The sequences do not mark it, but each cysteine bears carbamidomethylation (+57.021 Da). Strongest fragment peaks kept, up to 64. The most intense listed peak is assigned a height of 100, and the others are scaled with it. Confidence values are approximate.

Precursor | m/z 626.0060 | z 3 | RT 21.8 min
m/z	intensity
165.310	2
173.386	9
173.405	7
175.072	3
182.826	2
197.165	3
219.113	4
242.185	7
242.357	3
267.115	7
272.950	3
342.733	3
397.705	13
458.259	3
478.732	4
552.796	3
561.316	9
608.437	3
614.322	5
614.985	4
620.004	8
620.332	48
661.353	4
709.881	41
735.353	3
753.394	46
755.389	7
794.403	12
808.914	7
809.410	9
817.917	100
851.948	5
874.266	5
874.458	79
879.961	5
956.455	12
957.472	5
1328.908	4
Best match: KLESPAQ[Deamidated]PLRQ[Deamidated]VGAHSR, probability 85%
Mods: deamidation on Q7 and deamidation on Q11 | Calculated monoisotopic mass: 1874.9963 Da | Explained intensity: 75% | Bond coverage: 7 of 16 | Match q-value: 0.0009 | From protein: Uncharacterized protein (FEAC_03250, A0A0D8FXF9) | Observed mass: 1874.996 Da
Marked peaks:
165.310	2	n/a
173.386	9	n/a
173.405	7	n/a
175.072	3	n/a
182.826	2	n/a
197.165	3	n/a
219.113	4	n/a
242.185	7	b2+
242.357	3	n/a
267.115	7	n/a
272.950	3	n/a
342.733	3	n/a
397.705	13	n/a
458.259	3	b4+
478.732	4	n/a
552.796	3	b10-NH3++
561.316	9	b10++
608.437	3	n/a
614.322	5	n/a
614.985	4	n/a
620.004	8	p-H2O+++
620.332	48	p-NH3+++
661.353	4	y12++
709.881	41	y13++
735.353	3	n/a
753.394	46	y14++
755.389	7	b7+
794.403	12	n/a
808.914	7	y15-H2O++
809.410	9	y15-NH3++
817.917	100	y15++
851.948	5	n/a
874.266	5	n/a
874.458	79	y16++
879.961	5	n/a
956.455	12	n/a
957.472	5	n/a
1328.908	4	n/a

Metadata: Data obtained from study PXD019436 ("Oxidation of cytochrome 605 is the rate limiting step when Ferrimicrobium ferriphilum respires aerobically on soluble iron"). Taxon: Ferrimicrobium acidiphilum DSM 19497. Cells lysed in 1% SDS with sonication, reduced with TCEP, alkylated with iodoacetamide, chloroform-methanol precipitated, trypsin digested, SepPak cleaned, basic reverse phase fractionated into 12 fractions; nano C18 LC on Orbitrap Fusion, DDA HCD. Experimental condition: run type: fraction series; strain: DSM 19497; material: cells; fraction: basic reverse phase fraction 07. The peptides come from proteins digested with trypsin. The fragmentation method was HCD, and the measurements were made on Orbitrap Fusion.